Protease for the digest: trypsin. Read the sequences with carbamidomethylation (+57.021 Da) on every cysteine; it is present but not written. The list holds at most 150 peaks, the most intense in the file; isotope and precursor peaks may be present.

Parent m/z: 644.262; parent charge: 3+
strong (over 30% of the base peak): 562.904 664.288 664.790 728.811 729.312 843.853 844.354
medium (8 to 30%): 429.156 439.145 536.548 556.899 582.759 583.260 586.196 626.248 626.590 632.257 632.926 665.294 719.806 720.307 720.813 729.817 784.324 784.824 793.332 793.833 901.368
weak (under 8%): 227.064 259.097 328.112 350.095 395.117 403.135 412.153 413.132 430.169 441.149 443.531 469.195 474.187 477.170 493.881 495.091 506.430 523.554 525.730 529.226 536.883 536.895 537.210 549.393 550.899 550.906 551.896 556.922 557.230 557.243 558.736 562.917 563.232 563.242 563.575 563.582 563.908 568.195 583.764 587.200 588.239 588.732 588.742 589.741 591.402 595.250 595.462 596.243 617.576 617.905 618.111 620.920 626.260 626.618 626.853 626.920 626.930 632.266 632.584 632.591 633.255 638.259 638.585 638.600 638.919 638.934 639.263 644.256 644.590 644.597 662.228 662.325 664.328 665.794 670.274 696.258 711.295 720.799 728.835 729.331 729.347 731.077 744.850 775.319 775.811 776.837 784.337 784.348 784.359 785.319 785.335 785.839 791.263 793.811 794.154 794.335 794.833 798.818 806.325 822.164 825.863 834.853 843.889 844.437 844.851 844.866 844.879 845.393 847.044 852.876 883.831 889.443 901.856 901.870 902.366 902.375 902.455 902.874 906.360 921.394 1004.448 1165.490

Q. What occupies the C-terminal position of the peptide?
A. K = lysine.

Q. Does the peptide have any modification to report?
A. Modified: yes (phosphorylation on Y11).

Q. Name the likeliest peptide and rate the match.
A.
#1 EDTEEYNLRDY(+79.97)FEK | 98%

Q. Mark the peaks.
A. y(6)^2+ 469.195, y(7)^2+ 525.730, y(8)^2+ 582.759, y(9)^2+ 664.288, y(10)^2+ 728.811, y(11)^2+ 793.332, y(11)^3+ 529.226, y(12)^2+ 843.853, y(12)^3+ 562.904, y(13)^2+ 901.368, y(10)-H2O^2+ 719.806, y(11)-H2O^2+ 784.324, y(11)-NH3^2+ 784.824, y(12)-H2O^2+ 834.853, b(2)-H2O 227.064, b(3)-H2O 328.112, b(5)-H2O 586.196, b(13)-H2O^2+ 883.831, p-H2O^3+ 638.259, p-NH3^3+ 638.585, int RDY(+79.97)F 662.228, y(12)^3+ 13C 563.242, y(12)^3+ 13C2 563.575, y(12)^3+ 13C2 563.582, y(12)^3+ 13C3 563.908, y(8)^2+ 13C 583.260, y(8)^2+ 13C2 583.764, b(5)-H2O 13C 587.200, p-NH3^3+ 13C 638.919, y(9)^2+ 13C 664.790, y(9)^2+ 13C2 665.294, y(9)^2+ 13C3 665.794, y(10)-H2O^2+ 13C 720.307, y(10)-H2O^2+ 13C2 720.813, y(10)^2+ 13C 729.312, y(10)^2+ 13C2 729.817, y(11)-NH3^2+ 13C 785.319, y(11)^2+ 13C 793.833, y(11)^2+ 13C2 794.335, y(11)^2+ 13C3 794.833, y(12)^2+ 13C 844.354, y(12)^2+ 13C2 844.851, y(13)^2+ 13C 901.870, y(13)^2+ 13C2 902.366, y(13)^2+ 13C2 902.375, y(13)^2+ 13C3 902.874